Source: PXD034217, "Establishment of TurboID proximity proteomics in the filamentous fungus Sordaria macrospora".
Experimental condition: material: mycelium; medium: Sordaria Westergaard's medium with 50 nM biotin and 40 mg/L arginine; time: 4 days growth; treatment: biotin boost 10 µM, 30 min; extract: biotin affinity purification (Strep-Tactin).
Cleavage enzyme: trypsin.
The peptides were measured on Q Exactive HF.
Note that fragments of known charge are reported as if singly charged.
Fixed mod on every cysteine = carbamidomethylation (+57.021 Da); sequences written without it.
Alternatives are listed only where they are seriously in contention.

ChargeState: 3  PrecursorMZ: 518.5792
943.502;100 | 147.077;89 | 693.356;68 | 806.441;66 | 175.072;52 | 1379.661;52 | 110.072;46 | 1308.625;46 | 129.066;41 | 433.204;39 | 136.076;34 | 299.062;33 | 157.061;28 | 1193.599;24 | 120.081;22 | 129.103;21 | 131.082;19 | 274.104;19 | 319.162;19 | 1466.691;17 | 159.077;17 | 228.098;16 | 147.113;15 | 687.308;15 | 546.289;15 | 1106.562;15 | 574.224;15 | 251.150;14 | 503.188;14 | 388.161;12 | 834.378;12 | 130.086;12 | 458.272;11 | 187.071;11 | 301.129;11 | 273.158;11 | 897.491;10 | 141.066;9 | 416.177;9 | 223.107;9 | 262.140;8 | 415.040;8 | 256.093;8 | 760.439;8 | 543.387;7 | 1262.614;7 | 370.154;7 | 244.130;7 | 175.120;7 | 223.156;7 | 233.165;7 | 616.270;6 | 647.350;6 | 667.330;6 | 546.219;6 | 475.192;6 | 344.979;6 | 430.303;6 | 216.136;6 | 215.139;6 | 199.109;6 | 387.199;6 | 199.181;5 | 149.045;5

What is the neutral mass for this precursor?
(m/z − 1.00728) × 3 = 1552.716 Da.

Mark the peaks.
y1 (147.11); y2 (262.14); y3 (319.16); y4 (433.20); y5 (546.29); y6 (693.36); y7 (806.44); y8 (943.50); y9 (1106.56); y10 (1193.60); y11 (1308.63); y12 (1379.66); y13 (1466.69); b2 (175.07); y1-H2O (129.10); y1-NH3 (130.09); y2-H2O (244.13); y4-NH3 (416.18); b2-H2O (157.06); b3-H2O (228.10); a2 (147.08); internal SA-CO (131.08); internal SA-H2O (141.07); internal SA (159.08); internal AD (187.07); internal HL-CO (223.16); internal HL (251.15); internal SAD-H2O (256.09); internal SAD (274.10); internal YH (301.13); internal SYH-H2O (370.15); internal SYH (388.16); internal DSYH (503.19); Imm-H (110.07); Imm-F (120.08); Imm-Y (136.08)

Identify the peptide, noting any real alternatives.
SSADSYHLFINGS(fo)K
Chance of being right: 0.90

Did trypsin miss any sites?
No site was missed.

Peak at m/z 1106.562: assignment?
mz=1106.562; ion=y9; description=the last 9 residues (YHLFINGSK), charge 1+

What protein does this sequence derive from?
Biotin carboxylase (SMACR_09567, A0A8S8ZG96), residues 629 to 642.

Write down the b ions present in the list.
b2.